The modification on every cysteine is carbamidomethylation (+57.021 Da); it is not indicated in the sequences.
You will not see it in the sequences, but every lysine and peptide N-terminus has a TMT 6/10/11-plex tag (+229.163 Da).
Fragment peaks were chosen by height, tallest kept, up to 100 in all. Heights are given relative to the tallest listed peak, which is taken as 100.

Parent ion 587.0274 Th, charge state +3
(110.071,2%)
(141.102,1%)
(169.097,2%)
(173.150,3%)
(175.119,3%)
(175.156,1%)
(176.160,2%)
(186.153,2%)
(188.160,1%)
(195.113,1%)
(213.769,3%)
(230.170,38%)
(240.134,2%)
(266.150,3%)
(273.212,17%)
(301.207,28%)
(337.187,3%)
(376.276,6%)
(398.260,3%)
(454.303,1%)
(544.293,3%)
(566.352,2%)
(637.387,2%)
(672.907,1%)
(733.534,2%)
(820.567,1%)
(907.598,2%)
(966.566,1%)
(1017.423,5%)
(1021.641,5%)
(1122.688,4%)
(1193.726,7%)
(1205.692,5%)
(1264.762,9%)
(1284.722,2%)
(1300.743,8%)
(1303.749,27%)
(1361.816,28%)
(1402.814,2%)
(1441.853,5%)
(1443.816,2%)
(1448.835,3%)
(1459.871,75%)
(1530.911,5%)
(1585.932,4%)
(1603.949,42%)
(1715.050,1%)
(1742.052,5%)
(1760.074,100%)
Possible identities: {"APPAATNSSKK": 0.99}
Chemical formula: C69[13C]12H138N17[15N]3O22 | Calculated monoisotopic mass: 1758.0608 Da | Explained intensity: 35% | Cleavages seen: 10 of 10 | Taxon: Homo sapiens | Order not fixed by the main ion series: none
Peak assignments: 230.170: cleaved tag, 301.207: b1, 1361.816: y9, 273.212: a1, 1264.762: y8, 1193.726: y7, 376.276: y1, 1441.853: y10-NH3, 1021.641: y5, 1122.688: y6, 398.260: b2, 266.150: internal-PPA, 337.187: internal-PPAA, 566.352: b4, 637.387: b5, 907.598: y4, 240.134: internal-PAA, 733.534: y2, 454.303: y4^2, 820.567: y3

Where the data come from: Sample source (organism): Homo sapiens. Experimental condition: material: esophageal biopsy; multiplexed: Barrett's esophagus, paired adjacent normal and non-Barrett's control biopsies. The protein sample was treated with trypsin for digestion. Acquired on Q Exactive HF-X. Fragment m/z values are singly charged equivalents where a charge could be assigned, and as recorded otherwise.